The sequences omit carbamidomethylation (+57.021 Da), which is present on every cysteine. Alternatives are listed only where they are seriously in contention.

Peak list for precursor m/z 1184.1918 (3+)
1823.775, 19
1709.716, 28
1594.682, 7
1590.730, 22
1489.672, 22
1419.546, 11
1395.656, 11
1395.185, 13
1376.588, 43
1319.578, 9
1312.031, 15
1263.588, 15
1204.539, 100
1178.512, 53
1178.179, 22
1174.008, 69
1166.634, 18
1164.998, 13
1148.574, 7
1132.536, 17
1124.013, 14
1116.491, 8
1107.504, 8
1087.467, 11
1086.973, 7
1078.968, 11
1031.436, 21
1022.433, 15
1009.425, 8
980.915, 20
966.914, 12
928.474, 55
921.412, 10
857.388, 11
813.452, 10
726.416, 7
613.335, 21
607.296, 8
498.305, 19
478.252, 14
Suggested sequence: RLLDDISN[+0.9840]GYDDSEDGGHTLGDPSYSYETTEK 99%
Theoretical neutral mass: 3549.5179 Da
Error: +10.0 ppm
Share of listed intensity explained: 87%
Backbone bonds with an ion: 20 of 31
Source protein: Microtubule-associated protein 1B (MAP1B, P46821)
Organism: Homo sapiens
Annotated peaks: 478.252 -> y4; 498.305 -> b4; 607.296 -> y5; 613.335 -> b5; 726.416 -> b6; 813.452 -> b7; 857.388 -> y7; 921.412 -> y17 2+; 928.474 -> b8; 980.915 -> b18 2+; 1022.433 -> b19-H2O 2+; 1031.436 -> b19 2+; 1078.968 -> b20-H2O 2+; 1086.973 -> y20 2+; 1087.467 -> y20 2+ iso1; 1107.504 -> y9; 1116.491 -> b21 2+; 1148.574 -> b10; 1164.998 -> b22-H2O 2+; 1174.008 -> b22 2+; 1178.179 -> precursor-H2O 3+; 1178.512 -> precursor-NH3 3+; 1204.539 -> y10; 1263.588 -> b11; 1312.031 -> y24 2+; 1319.578 -> y11; 1376.588 -> y12; 1489.672 -> y13; 1590.730 -> y14; 1594.682 -> b14; 1709.716 -> b15; 1823.775 -> b17

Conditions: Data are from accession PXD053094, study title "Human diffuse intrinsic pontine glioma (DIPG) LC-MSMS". Species of origin: Homo sapiens. Recorded for this sample: material: anti-Flag immunoprecipitate from whole-cell lysate; extract: Flag affinity pull-down, SDS-PAGE gel bands. Protein cleavage by trypsin. The instrument in this experiment was Q Exactive HF; ions were fragmented by HCD.